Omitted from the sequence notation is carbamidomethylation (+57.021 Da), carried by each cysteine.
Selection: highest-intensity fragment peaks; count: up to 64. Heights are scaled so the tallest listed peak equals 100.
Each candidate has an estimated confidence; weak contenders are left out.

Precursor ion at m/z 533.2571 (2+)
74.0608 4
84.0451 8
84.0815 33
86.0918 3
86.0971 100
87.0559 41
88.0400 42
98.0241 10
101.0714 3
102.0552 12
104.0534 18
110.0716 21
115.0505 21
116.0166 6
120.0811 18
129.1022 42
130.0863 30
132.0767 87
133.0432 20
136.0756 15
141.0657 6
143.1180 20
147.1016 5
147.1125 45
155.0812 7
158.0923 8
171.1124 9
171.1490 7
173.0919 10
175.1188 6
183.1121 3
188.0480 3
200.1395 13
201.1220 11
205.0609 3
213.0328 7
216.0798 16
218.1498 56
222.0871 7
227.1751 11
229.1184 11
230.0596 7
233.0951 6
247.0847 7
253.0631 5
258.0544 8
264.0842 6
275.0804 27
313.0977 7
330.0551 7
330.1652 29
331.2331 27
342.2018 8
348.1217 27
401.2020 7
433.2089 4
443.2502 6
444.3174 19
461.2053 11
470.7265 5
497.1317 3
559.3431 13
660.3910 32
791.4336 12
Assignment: NCMTDLLAK
How sure: confident, 99%
Modified residues: only the fixed ones | Species: Homo sapiens | Measured neutral mass: 1064.500 Da | Stretches of unproven order: N1-C2
Marked peaks:
74.0608 4 T immonium
84.0451 8 unassigned
84.0815 33 K-NH3 immonium
86.0918 3 unassigned
86.0971 100 L/I immonium
87.0559 41 a1
88.0400 42 D immonium
98.0241 10 unassigned
101.0714 3 unassigned
102.0552 12 unassigned
104.0534 18 M immonium
110.0716 21 unassigned
115.0505 21 unassigned
116.0166 6 unassigned
120.0811 18 unassigned
129.1022 42 y1-H2O
130.0863 30 y1-NH3
132.0767 87 unassigned
133.0432 20 C(cam) immonium
136.0756 15 unassigned
141.0657 6 unassigned
143.1180 20 unassigned
147.1016 5 unassigned
147.1125 45 y1
155.0812 7 unassigned
158.0923 8 unassigned
171.1124 9 unassigned
171.1490 7 unassigned
173.0919 10 unassigned
175.1188 6 unassigned
183.1121 3 unassigned
188.0480 3 unassigned
200.1395 13 y2-H2O
201.1220 11 y2-NH3
205.0609 3 unassigned
213.0328 7 unassigned
216.0798 16 unassigned
218.1498 56 y2
222.0871 7 unassigned
227.1751 11 internal-LL
229.1184 11 internal-DL
230.0596 7 unassigned
233.0951 6 internal-MT
247.0847 7 a2
253.0631 5 unassigned
258.0544 8 b2-NH3
264.0842 6 unassigned
275.0804 27 b2
313.0977 7 unassigned
330.0551 7 unassigned
330.1652 29 internal-TDL
331.2331 27 y3
342.2018 8 internal-DLL
348.1217 27 internal-MTD
401.2020 7 unassigned
433.2089 4 unassigned
443.2502 6 internal-TDLL
444.3174 19 y4
461.2053 11 internal-MTDL
470.7265 5 unassigned
497.1317 3 unassigned
559.3431 13 y5
660.3910 32 y6
791.4336 12 y7

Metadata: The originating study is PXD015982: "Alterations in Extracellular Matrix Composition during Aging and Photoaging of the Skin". Taxonomy: Homo sapiens. Recorded for this sample: material: skin, hip; extract: cellular fraction (NaCl/CHAPS). Protein cleavage by trypsin. These spectra were measured on LTQ Orbitrap Velos.